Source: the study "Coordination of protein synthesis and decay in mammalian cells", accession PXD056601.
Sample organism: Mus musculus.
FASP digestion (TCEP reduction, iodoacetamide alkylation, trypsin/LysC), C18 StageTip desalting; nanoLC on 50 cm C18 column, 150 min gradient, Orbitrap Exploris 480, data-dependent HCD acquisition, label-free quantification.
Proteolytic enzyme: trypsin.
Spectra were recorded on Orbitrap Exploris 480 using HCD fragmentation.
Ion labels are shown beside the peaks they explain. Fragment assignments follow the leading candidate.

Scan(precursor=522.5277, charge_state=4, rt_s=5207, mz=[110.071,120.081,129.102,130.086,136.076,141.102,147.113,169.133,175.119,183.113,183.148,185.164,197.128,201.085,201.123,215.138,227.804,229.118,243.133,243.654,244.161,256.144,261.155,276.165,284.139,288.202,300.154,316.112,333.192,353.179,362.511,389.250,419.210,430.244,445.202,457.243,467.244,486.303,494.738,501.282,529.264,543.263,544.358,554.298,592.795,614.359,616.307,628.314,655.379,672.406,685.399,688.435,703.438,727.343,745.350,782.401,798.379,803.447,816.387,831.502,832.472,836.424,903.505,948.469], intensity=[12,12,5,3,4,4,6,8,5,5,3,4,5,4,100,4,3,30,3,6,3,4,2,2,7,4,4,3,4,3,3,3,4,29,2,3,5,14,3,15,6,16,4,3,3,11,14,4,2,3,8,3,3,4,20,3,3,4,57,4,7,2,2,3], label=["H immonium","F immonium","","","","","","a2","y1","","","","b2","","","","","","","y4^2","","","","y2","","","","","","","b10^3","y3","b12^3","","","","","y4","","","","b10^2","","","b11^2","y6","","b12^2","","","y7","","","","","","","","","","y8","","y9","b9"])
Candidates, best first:
- PVMEGPHTVHVAFAGAPITR (confidence 99%)
Molecular formula: C94H147N27O25S
Precursor error: +1.7 ppm
Intensity explained: 24%
Cleavages seen: 11 of 19
Taxon: Mus musculus
Observed mass: 2086.082 Da
Order taken from the database: P1-V2, M3-V9, G15-A16